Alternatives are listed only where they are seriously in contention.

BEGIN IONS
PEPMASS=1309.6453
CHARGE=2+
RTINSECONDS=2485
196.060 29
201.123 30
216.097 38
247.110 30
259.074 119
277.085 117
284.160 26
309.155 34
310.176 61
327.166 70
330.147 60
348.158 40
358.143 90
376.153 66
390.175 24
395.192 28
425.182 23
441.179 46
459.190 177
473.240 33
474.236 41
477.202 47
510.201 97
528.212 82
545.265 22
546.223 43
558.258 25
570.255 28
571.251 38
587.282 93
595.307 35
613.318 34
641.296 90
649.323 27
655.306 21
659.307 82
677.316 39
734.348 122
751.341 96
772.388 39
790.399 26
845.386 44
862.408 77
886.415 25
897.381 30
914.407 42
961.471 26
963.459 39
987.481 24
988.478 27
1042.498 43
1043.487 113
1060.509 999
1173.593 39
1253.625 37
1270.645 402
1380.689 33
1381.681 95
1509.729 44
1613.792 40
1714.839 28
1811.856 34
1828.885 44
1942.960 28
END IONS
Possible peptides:
1. EM[Oxidation]VTSLLNTSQQPIPTQFNYYK: 0.99
Modified residues: oxidation on M2 | Theoretical neutral mass: 2617.2734 Da | Bond coverage: 16 of 21 | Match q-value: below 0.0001 | Species: Flavobacterium johnsoniae | Residues the ladder does not order: E1-M2, S5-L6, S10-Q12, Y21-K22
Interpreted peaks: 1060.509 [y8], 1270.645 [y10], 459.190 [b4-H2O], 734.348 [y5], 259.074 [b2-H2O], 277.085 [b2], 1043.487 [y8-NH3], 751.341 [int. PTQFNY], 1381.681 [y11-NH3], 587.282 [y4], 358.143 [b3-H2O], 659.307 [b6-H2O], 862.408 [y6], 327.166 [int. PTQ], 376.153 [b3], 310.176 [y2], 477.202 [b4], 441.179 [int. NYY], 845.386 [y6-NH3], 1509.729 [y12-NH3], 1828.885 [y15], 1042.498 [y8-H2O], 546.223 [b5-H2O], 474.236 [int. PTQF], 348.158 [a3], 1613.792 [y13], 772.388 [b7-H2O], 963.459 [y7], 1173.593 [y9], 677.316 [b6], 216.097 [int. NT], 1253.625 [y10-NH3], 309.155 [int. PTQ-H2O], 613.318 [b6-CH4SO], 1811.856 [y15-NH3], 473.240 [y3], 1380.689 [y11-H2O], 247.110 [int. M[Oxidation]V], 201.123 [int. VT], 570.255 [y4-NH3], 1714.839 [y14], 649.323 [a6], 988.478 [b9-H2O isotope], 790.399 [b7], 987.481 [b9-H2O], 390.175 [int. QFN], 425.182 [int. FNY]

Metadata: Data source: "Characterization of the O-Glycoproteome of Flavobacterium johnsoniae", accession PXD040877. The sample was taken from Flavobacterium johnsoniae UW101. The protease used was trypsin. Acquisition was done on Orbitrap Fusion Lumos.